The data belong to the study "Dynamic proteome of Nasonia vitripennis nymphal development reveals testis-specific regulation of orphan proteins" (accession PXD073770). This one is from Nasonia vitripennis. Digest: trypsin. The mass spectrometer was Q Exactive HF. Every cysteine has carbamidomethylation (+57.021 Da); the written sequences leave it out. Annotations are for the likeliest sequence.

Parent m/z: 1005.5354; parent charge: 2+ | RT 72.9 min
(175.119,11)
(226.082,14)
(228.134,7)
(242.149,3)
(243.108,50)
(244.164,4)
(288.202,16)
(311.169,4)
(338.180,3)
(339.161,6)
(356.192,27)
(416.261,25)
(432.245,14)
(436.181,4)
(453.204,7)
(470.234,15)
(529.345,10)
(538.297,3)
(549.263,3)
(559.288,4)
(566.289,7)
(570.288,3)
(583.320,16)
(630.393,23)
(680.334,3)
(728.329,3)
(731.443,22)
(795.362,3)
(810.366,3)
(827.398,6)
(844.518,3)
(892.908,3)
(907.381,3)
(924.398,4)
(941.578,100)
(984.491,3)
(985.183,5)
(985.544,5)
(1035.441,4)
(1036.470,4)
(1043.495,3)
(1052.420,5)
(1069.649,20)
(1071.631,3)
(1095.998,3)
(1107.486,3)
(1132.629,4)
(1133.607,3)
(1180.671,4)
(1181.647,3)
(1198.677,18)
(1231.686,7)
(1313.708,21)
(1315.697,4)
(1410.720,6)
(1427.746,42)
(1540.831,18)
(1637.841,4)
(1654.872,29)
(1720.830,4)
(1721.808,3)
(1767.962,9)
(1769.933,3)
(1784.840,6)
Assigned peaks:
mz,ion
175.119,y1
226.082,b2-NH3
228.134,int(LN)
242.149,int(QL)
243.108,b2
288.202,y2
338.180,b3-H2O
356.192,b3
416.261,y3
453.204,b4-NH3
470.234,b4
529.345,y4
566.289,b5-NH3
583.320,b5
630.393,y5
680.334,b6-NH3
731.443,y6
795.362,b7-NH3
844.518,y7
924.398,b8-NH3
941.578,y8
1180.671,y10-H2O
1181.647,y10-NH3
1198.677,y10
1313.708,y11
1410.720,y12-NH3
1427.746,y12
1540.831,y13
1637.841,y14-NH3
1654.872,y14
1767.962,y15
Best match: NQLNLNDEQPLTTIQIR [99%]
Formula: C85H144N26O30 | Precursor mass error: +1.0 ppm | Backbone bonds with an ion: 14 of 16 | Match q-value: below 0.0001 | Protein match: NSFL1 cofactor p47 (100116785, A0A7M7G2F7) | Organism: Nasonia vitripennis | Precursor neutral mass: 2009.056 Da | Order not shown by the fragments: N1-Q2, E8-Q9